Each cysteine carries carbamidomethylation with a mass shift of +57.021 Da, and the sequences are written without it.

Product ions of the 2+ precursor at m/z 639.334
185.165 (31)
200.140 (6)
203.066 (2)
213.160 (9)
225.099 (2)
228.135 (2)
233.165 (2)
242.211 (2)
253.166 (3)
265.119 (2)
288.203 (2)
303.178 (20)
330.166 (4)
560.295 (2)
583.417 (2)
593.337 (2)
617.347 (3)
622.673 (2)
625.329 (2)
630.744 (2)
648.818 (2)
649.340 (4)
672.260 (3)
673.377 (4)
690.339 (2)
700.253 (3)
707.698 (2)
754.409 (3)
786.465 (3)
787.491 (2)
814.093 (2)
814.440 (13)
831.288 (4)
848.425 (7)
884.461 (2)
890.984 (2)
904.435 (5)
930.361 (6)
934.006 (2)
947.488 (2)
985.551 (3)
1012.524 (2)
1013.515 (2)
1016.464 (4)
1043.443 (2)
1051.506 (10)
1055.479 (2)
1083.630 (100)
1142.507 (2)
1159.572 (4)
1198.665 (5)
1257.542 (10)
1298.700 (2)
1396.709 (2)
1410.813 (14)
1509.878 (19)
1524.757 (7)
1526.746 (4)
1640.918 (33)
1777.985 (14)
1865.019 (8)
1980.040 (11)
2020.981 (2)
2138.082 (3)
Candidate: EYAQLLQAWR
Posterior probability: 0.90
Other candidates: none
Modified residues: none; Molecular formula: C59H88N16O16; Share of listed intensity explained: 3%; Backbone bonds with an ion: 4 of 9; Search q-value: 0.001; Protein: FHF complex subunit HOOK-interacting protein C-terminal domain-containing protein (SMACR_07965, A0A8S8ZMQ1); Protein positions: 38-47; Protein's organism: Sordaria macrospora; Precursor neutral mass: 1276.653 Da; Order taken from the database: E1-Y2, A3-Q4, Q7-R10
Interpreted peaks:
y4: 560.295
y5: 673.377
y6: 786.465
y8: 985.551
a2: 265.119

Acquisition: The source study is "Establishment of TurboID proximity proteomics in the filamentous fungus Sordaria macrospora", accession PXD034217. organism=Sordaria macrospora. Mycelium ground in liquid nitrogen, lysed, SDS-denatured; biotinylated proteins enriched on Strep-Tactin Sepharose, short SDS-PAGE, in-gel trypsin digest, C18 StageTips; nanoLC C18 50 cm, Q Exactive HF, HCD, label-free quantification (MaxQuant). Experimental condition: material: mycelium; medium: Sordaria Westergaard's medium with 50 nM biotin and 40 mg/L arginine; time: 4 days growth; treatment: biotin boost 10 µM, 30 min; extract: biotin affinity purification (Strep-Tactin). Digest: trypsin. The measurements were made on Q Exactive HF. Fragment peaks have been charge-reduced to 1+ wherever their charge could be determined.